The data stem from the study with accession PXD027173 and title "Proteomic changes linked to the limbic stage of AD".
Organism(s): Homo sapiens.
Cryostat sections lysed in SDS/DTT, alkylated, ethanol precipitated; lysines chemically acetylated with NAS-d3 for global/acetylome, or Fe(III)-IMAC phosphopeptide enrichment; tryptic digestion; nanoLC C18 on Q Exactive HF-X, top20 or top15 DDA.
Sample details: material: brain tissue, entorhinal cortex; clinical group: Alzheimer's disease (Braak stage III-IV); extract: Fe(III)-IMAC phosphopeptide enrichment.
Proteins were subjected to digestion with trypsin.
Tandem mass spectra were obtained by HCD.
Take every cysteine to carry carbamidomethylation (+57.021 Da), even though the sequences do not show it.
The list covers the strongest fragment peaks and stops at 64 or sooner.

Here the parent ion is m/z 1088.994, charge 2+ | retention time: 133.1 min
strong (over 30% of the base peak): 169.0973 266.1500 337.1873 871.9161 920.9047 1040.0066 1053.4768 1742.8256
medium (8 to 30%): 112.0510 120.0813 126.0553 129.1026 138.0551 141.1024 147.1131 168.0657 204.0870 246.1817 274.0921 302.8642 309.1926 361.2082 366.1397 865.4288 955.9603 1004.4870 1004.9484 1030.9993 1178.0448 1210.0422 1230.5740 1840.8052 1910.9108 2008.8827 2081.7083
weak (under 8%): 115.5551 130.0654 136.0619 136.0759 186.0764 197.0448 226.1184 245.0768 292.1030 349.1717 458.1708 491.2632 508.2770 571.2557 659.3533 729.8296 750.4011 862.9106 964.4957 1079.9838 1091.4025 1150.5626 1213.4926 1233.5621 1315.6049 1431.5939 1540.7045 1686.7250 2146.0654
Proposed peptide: APPAPGPASGGS[Phospho]GEVDELFDVK (favoured); or APPAPGPAS[Phospho]GGSGEVDELFDVK (outside chance)
Localization is not certain.
Protein: Coatomer subunit epsilon (COPE, O14579)
Precursor neutral mass: 2175.973 Da
Marked peaks (top candidate): [(1040.0066, "precursor-H3PO4++"), (871.9161, "y18-H3PO4++"), (920.9047, "y18++"), (1053.4768, "y21++"), (337.1873, "b4"), (169.0973, "b2"), (1742.8256, "y18-H3PO4"), (266.1500, "b3"), (246.1817, "y2"), (1004.4870, "y21-H3PO4++"), (141.1024, "a2"), (1840.8052, "y18"), (1004.9484, "y20++"), (1910.9108, "y20-H3PO4"), (129.1026, "y1-H2O"), (955.9603, "y20-H3PO4++"), (361.2082, "y3"), (2008.8827, "y20"), (147.1131, "y1"), (309.1926, "a4"), (120.0813, "immonium F"), (865.4288, "y7"), (1150.5626, "y10"), (226.1184, "int APG"), (750.4011, "y6"), (508.2770, "y4"), (491.2632, "b6"), (1213.4926, "b14"), (245.0768, "int DE"), (1686.7250, "y16"), (1079.9838, "precursor-H2O++"), (1431.5939, "y13"), (659.3533, "b8"), (964.4957, "y8")]